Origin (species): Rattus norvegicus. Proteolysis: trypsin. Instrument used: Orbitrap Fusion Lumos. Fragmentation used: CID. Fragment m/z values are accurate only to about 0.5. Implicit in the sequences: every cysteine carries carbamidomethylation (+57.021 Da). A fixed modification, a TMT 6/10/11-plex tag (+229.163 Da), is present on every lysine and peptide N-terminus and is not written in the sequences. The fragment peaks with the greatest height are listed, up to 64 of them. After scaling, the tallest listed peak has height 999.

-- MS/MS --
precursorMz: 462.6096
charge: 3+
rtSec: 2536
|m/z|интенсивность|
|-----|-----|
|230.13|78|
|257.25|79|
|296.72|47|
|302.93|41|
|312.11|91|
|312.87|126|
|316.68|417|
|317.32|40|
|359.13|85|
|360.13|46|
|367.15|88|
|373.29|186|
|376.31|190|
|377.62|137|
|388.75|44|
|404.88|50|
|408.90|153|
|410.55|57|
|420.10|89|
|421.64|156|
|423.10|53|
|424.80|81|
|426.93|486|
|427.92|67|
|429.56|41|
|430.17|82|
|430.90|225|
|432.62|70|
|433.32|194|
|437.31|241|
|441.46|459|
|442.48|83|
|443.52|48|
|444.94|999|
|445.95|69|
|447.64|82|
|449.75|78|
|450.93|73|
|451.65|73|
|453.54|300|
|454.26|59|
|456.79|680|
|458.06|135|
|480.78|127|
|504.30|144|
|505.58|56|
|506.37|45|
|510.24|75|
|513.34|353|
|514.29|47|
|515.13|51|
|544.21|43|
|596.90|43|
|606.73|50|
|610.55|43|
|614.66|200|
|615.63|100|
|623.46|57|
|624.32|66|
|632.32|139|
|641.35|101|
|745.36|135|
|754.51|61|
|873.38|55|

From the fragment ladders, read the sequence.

The precursor has m/z 462.6096 and charge 3+, which gives a neutral mass of 1384.807 Da.

Reading from the C-terminal end, the y series starts at water plus a proton (19.018):
y1 376.31: +357.29 = K(+229.16)
y2 513.34: +137.03 = H
y3 641.35: +128.01 = Q
y4 754.51: +113.16 = L/I
Last y ion to whole peptide (MH+): 631.30 = a gap, not read here

Take a proton (1.007) as the start and read the b series from the N-terminus:
b1 367.15: +366.14 = H with the terminal +229.16
b2 504.30: +137.15 = H
b3 632.32: +128.02 = Q
b4 745.36: +113.04 = L/I
b5 873.38: +128.02 = Q
Going from the last b ion to the whole peptide (MH+ minus water): 494.42 = possibly H + K(+229.16)

This spectrum was matched to HHQIQHK, which has a computed mass of 1384.809 Da. These steps cannot tell L from I.

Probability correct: 0.99
Marked peaks: {"456.79": "parent-H2O(3+)", "441.46": "y5(2+)", "316.68": "b3(2+)", "513.34": "y2", "437.31": "b5(2+)", "376.31": "y1", "373.29": "b4(2+)", "504.30": "b2", "632.32": "b3", "377.62": "y4(2+)", "745.36": "b4", "641.35": "y3", "367.15": "b1", "510.24": "y6(2+)", "624.32": "y3-NH3", "754.51": "y4", "873.38": "b5", "514.29": "y2 13C"}